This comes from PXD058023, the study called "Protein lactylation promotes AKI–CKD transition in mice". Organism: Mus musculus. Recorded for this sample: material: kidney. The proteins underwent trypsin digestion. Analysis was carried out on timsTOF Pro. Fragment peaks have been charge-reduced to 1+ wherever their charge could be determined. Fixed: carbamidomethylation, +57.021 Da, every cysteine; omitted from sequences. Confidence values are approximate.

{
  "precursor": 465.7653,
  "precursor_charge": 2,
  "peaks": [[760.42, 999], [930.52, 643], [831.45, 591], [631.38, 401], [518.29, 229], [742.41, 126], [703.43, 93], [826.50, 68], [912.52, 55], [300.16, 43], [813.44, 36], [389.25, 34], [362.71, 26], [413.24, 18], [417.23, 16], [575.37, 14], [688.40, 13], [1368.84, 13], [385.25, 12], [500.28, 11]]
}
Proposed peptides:
1. VAELEK(+86.04)R (prob. 90%)
Modified residues: hydroxyisobutyrylation on K6; Explained intensity: 91%; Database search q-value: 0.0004; Source protein: Dynactin subunit 2 (Dctn2, Q99KJ8); Organism: Mus musculus; Precursor neutral mass: 929.516 Da; Order not shown by the fragments: K6-R7
Assigned peaks: 389.25 = y2; 518.29 = y3; 631.38 = y4; 760.42 = y5; 831.45 = y6; 300.16 = b3; 413.24 = b4; 500.28 = y3-H2O; 742.41 = y5-H2O; 813.44 = y6-H2O; 930.52 = prec